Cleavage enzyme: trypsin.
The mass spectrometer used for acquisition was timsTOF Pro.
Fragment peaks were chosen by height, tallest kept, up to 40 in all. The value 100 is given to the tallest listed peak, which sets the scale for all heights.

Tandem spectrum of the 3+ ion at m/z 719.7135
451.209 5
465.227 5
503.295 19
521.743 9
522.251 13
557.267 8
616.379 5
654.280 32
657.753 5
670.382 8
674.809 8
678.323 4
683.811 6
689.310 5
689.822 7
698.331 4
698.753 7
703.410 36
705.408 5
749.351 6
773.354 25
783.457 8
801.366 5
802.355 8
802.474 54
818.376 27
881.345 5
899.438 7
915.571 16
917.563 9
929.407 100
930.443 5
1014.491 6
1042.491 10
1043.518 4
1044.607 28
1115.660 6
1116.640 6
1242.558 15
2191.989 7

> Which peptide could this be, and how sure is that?
SGIHSGDFQLAEIVSLGLWK
Match probability: 99%
Other candidates: none in contention

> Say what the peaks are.
y4+ 503.30, b10++ 521.74, b11++ 557.27, y5+ 616.38, b7+ 654.28, y12-NH3++ 670.38, b13++ 678.32, y6+ 703.41, y7+ 802.47, y8+ 915.57, b9+ 929.41, a10+ 1014.49, b10+ 1042.49, y9+ 1044.61, y10+ 1115.66, b12+ 1242.56

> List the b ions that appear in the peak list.
b7, b9, b10, b11, b12 and b13.